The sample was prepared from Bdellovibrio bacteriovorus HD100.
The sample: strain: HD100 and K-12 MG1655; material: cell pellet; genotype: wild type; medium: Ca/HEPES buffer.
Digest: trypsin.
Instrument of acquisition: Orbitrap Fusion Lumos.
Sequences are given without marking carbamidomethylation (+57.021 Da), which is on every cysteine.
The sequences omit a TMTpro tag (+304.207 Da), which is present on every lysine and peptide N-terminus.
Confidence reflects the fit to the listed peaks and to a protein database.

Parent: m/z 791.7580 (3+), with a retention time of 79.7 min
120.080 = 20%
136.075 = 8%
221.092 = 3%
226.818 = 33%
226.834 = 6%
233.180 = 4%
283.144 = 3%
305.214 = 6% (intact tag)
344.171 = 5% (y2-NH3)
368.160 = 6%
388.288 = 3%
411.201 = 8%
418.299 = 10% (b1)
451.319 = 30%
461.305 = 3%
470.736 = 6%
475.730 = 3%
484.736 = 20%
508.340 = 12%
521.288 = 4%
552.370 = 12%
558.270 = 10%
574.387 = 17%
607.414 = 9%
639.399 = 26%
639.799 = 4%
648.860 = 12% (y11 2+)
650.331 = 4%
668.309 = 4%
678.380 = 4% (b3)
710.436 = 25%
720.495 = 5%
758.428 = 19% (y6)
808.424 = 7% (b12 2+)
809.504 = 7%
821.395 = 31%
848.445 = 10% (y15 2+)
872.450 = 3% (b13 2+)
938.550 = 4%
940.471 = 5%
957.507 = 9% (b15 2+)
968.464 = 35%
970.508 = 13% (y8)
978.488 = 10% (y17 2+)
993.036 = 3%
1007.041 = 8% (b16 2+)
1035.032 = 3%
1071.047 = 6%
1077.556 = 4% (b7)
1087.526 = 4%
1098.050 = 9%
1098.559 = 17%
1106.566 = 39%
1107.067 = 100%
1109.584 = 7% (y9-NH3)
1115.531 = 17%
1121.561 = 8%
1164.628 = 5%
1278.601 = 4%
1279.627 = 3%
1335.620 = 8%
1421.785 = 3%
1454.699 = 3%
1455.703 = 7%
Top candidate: IMENGVEGIRPDQLGVWR (probable)
Molecular formula: C98[13C]7H170N28[15N]2O30S; Calculated mass: 2372.2595 Da; Precursor error: -3.1 ppm; Cleavages seen: 8 of 17; Protein: Fido domain-containing protein (Bd2033, Q6MLH7); Location: 163-180; Organism: Bdellovibrio bacteriovorus; Measured neutral mass: 2372.252 Da
Probable co-eluting peptide: SEEGNFFYGVEVASTK (3+, m/z 791.41): y1 451.319, b2 521.288, y2 552.370, y3 639.399, b3 650.331, y4 710.436, y5 809.504, b5 821.395, y6 938.550, b6 968.464, b7 1115.531, b8 1278.601, b9 1335.620